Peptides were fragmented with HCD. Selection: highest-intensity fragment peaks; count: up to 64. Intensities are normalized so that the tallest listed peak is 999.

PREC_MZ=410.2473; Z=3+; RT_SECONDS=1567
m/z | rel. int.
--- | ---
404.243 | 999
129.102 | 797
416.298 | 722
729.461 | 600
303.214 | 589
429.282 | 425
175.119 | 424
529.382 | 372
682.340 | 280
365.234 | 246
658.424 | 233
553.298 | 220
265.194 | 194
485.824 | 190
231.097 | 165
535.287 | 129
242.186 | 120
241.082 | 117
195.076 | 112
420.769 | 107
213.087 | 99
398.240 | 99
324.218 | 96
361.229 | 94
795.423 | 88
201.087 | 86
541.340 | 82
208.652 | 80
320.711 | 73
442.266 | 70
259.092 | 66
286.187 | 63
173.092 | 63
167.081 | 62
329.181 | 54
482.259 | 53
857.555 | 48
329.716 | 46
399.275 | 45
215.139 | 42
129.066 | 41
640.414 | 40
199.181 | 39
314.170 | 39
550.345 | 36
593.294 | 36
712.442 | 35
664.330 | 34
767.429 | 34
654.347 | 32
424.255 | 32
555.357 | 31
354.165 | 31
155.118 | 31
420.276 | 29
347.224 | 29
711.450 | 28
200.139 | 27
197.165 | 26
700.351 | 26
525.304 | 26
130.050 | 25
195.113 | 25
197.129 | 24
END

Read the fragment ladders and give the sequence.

Precursor m/z 410.2473, charge 3+, neutral mass 1227.720 Da.

From a start of water plus a proton (19.018), the y ions read from the C-terminal end:
y1 175.119: +156.101 = R
y2 303.214: +128.095 = K
y3 416.298: +113.084 = L/I
y4 529.382: +113.084 = L/I
y5 658.424: +129.042 = E
y6 729.461: +71.037 = A
y7 857.555: +128.094 = K
Beyond the last y ion, up to the whole peptide (MH+): 371.17 = residues not identified by this step

b series, N-terminal residue first, counted from a proton (1.007):
b2 259.092: +258.085 = tentatively E + E
b(n) 700.351: +441.259 = residues not identified by this step

b 259.092 plus y 857.555 differs from the neutral mass plus two protons by 113.09 = L/I

That gives [258.085]LKAELLKR; these steps do not settle the rest. I and L are not distinguished.

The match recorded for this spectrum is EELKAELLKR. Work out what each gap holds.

EE weighs 258.085, for the gap of 258.085.
Peptide mass: 1227.719 Da (calculated).

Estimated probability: 99%
Peak labels: 404.24 (p-H2O+++); 416.30 (y(3)); 729.46 (y(6)); 303.21 (y(2)); 429.28 (y(7)++); 175.12 (y(1)); 529.38 (y(4)); 682.34 (b(6)-H2O); 365.23 (y(6)++); 658.42 (y(5)); 553.30 (b(5)-H2O); 265.19 (y(4)++); 485.82 (y(8)++); 231.10 (a(2)); 242.19 (int LK); 241.08 (b(2)-H2O); 420.77 (y(7)-NH3++); 324.22 (y(8)+++); 795.42 (b(7)-H2O); 201.09 (int AE); 541.34 (y(9)-H2O++); 208.65 (y(3)++); 320.71 (y(5)-H2O++); 442.27 (int ELKA); 259.09 (b(2)); 286.19 (y(2)-NH3); 173.09 (int AE-CO); 329.18 (int KAE); 482.26 (b(4)-H2O); 857.56 (y(7)); 329.72 (y(5)++); 399.28 (y(3)-NH3); 640.41 (y(5)-H2O); 314.17 (int AEL); 550.35 (y(9)++); 712.44 (y(6)-NH3); 354.17 (b(3)-H2O); 420.28 (y(7)-H2O++); 711.45 (y(6)-H2O); 200.14 (y(3)-NH3++); 700.35 (b(6))